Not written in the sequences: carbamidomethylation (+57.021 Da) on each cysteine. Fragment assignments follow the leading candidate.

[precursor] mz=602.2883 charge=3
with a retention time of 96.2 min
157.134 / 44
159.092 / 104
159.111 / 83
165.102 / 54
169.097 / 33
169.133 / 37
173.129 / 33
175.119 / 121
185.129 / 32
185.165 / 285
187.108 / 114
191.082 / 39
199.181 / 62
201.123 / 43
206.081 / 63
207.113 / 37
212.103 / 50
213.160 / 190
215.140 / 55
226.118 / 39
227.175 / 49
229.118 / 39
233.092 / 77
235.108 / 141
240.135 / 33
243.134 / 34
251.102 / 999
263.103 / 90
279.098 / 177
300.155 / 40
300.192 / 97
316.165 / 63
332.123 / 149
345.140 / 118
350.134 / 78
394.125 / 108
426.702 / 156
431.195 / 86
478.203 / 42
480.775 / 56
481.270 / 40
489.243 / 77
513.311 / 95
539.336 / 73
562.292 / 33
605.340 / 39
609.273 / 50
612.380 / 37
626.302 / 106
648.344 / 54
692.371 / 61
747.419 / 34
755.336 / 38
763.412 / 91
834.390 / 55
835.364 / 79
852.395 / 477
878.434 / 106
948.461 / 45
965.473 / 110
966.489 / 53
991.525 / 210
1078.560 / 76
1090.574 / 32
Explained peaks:
251.102,a2
852.395,y7
185.165,int VL-CO
213.160,int VL
279.098,b2
426.702,y7++
332.123,int DFS-H2O
235.108,int FS
187.108,int SV
965.473,y8
394.125,b3
626.302,y5
300.192,int SVL
263.103,int DF
159.111,int SV-CO
835.364,y7-NH3
350.134,int DFS
489.243,y4
1078.560,y9
199.181,int LL-CO
834.390,y7-H2O
609.273,y5-NH3
227.175,int LL
948.461,y8-NH3
478.203,int PEHN
755.336,y6
207.113,int FS-CO
169.097,int SV-H2O
Proposed sequence: DYDFSVLLPEHNNNK (99%)
Calculated monoisotopic mass: 1803.8428 Da
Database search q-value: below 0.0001
Measured neutral mass: 1803.843 Da
Residues the ladder does not order: D1-Y2, F4-V6, N12-K15

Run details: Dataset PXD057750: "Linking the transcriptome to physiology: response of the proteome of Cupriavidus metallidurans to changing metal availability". The sample under study is from Cupriavidus metallidurans CH34. The sample was digested using trypsin. Peptides were fragmented with HCD and the spectra were recorded on Orbitrap Exploris 480.